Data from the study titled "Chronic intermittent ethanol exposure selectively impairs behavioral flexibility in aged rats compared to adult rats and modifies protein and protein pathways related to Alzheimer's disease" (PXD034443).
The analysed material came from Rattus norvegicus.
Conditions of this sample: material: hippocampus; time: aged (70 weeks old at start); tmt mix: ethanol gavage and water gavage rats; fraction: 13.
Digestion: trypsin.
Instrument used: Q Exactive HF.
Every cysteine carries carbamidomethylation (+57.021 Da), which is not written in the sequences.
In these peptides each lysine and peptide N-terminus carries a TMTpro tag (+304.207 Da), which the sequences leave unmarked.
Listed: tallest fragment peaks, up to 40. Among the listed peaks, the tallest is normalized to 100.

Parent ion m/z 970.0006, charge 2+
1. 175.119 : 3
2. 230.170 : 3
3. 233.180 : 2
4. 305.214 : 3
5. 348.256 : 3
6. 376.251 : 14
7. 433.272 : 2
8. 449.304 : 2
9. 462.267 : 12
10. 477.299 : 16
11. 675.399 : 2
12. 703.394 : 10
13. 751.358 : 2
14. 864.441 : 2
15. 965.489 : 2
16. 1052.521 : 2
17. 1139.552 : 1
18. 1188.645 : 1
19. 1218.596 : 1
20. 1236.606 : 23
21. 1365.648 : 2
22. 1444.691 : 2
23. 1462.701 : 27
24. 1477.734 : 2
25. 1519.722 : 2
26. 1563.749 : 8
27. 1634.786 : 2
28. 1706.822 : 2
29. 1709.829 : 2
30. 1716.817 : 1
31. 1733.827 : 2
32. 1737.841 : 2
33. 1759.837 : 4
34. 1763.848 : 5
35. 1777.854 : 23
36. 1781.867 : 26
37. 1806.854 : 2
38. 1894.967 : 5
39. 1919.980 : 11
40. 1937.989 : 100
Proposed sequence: ATPEPSSTLSSDTVSR (99%)
Modified residues: only the fixed ones
Formula: C74[13C]7H136N20[15N]2O32
Error: -0.0 ppm
Intensity explained: 42%
Bond coverage: 11 of 15
Organism: Rattus norvegicus
Observed mass: 1937.987 Da
Residues the ladder does not order: S10-D12, T13-S15
Fragment assignments: y1 = 175.119, tag ion = 305.214, a1 = 348.256, b1 = 376.251, a2 = 449.304, y4 = 462.267, b2 = 477.299, a4 = 675.399, b4 = 703.394, y7 = 751.358, y8 = 864.441, y9 = 965.489, y10 = 1052.521, y11 = 1139.552, b9 = 1188.645, y12-18 = 1218.596, y12 = 1236.606, y13 = 1365.648, y14-18 = 1444.691, y14 = 1462.701, b12 = 1477.734, y15 = 1563.749